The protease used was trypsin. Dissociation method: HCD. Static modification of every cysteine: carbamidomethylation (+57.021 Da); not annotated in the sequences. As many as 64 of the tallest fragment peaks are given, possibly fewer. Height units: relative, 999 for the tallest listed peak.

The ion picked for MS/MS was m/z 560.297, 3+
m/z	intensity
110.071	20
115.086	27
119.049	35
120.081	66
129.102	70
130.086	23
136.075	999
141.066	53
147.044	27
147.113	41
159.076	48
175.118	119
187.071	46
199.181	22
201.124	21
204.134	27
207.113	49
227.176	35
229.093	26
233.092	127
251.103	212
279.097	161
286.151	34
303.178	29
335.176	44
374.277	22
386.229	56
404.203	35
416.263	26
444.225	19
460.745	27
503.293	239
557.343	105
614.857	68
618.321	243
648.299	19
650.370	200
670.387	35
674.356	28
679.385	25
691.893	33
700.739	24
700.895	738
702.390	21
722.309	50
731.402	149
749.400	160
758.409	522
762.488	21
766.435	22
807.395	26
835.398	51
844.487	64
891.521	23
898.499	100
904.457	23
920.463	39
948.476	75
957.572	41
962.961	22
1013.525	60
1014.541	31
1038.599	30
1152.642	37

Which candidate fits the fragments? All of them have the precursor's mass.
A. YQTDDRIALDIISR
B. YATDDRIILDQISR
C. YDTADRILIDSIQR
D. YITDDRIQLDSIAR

Candidate C. b and y ions with a match: 2 for A, 12 for B, 17 for C and 2 for D.

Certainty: 0.99
Annotated peaks:
175.118 y1
303.178 y2
416.263 y3
503.293 y4
618.321 y5
731.402 y6
844.487 y7
957.572 y8
557.343 y9(2+)
614.857 y10(2+)
650.370 y11(2+)
700.895 y12(2+)
758.409 y13(2+)
279.097 b2
722.309 b6
835.398 b7
948.476 b8
286.151 y2-NH3
691.893 y12-H2O(2+)
749.400 y13-H2O(2+)
251.103 a2
807.395 a7
159.076 internal AD-CO
187.071 internal AD
199.181 internal IL-CO
201.124 internal SI
227.176 internal IL
136.075 Imm-Y